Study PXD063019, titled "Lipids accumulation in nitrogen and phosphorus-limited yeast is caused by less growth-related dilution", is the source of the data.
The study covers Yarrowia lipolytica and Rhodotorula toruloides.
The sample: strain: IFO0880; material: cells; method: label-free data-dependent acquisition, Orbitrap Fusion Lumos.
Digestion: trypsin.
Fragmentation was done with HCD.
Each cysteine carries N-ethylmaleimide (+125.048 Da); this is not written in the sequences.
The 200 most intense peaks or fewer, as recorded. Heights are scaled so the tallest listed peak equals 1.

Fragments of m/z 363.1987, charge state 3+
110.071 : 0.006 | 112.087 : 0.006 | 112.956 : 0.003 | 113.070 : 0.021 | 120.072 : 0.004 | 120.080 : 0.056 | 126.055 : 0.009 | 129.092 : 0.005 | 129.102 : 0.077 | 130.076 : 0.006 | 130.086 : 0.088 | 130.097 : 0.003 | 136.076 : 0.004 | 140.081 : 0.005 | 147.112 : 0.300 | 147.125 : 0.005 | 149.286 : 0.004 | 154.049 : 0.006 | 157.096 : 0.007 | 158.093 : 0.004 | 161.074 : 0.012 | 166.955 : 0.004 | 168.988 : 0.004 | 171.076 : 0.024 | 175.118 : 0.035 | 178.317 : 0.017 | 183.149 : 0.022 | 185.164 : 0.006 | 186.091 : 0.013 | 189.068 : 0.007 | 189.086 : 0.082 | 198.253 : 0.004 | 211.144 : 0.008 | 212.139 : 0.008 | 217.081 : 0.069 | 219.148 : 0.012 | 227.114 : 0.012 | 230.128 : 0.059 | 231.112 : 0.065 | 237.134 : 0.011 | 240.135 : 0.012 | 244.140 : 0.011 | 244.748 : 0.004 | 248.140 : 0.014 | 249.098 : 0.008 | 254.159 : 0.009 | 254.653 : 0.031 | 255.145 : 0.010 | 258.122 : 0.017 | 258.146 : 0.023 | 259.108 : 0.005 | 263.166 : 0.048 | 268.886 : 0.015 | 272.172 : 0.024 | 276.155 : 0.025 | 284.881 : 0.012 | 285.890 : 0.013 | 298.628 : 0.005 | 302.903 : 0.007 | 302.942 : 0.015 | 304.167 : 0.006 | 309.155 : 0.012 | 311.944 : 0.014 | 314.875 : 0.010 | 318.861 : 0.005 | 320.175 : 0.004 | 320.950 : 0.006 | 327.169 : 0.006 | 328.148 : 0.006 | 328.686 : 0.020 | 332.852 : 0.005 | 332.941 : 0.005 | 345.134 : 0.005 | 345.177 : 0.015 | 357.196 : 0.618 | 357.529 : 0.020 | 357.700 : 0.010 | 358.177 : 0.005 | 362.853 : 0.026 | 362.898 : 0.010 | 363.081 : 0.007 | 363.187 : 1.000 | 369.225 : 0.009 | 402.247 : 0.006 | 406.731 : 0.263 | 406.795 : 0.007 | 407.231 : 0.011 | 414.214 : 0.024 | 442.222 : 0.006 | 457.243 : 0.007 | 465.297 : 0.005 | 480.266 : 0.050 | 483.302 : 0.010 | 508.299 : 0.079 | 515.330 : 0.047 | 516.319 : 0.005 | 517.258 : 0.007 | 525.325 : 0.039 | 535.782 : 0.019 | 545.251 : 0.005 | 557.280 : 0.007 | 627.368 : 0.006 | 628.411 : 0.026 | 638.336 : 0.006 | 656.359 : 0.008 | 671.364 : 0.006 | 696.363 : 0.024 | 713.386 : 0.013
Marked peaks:
  175.118 y1
  272.172 y2
  525.325 y4
  263.166 y4^2+
  656.359 y5
  328.686 y5^2+
  713.386 y6
  357.196 y6^2+
  406.731 y7^2+
  480.266 y8^2+
  457.243 b8^2+
  158.093 y1-NH3
  254.159 y2-H2O
  255.145 y2-NH3
  508.299 y4-NH3
  254.653 y4-NH3^2+
  320.175 y5-NH3^2+
  696.363 y6-NH3
  258.122 b2-H2O
  259.108 b2-NH3
  358.177 b3-NH3
  414.214 b4-H2O
  545.251 b5-H2O
  248.140 a2
  129.102 internal VG-CO
  157.096 internal VG
  161.074 internal GM-CO
  189.068 internal GM
  304.167 internal FVG
  442.222 internal GMPR
  112.087 Imm-R-NH3
  120.080 Imm-F
  357.700 y6^2+ isotope
  407.231 y7^2+ isotope
Proposed peptides: {"QFVGMPRPR": 0.99}
Chemical formula: C48H78N16O11S; Precursor error: -1.3 ppm; Intensity explained: 40%; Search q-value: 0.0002; Measured neutral mass: 1086.574 Da; Order not shown by the fragments: P6-R7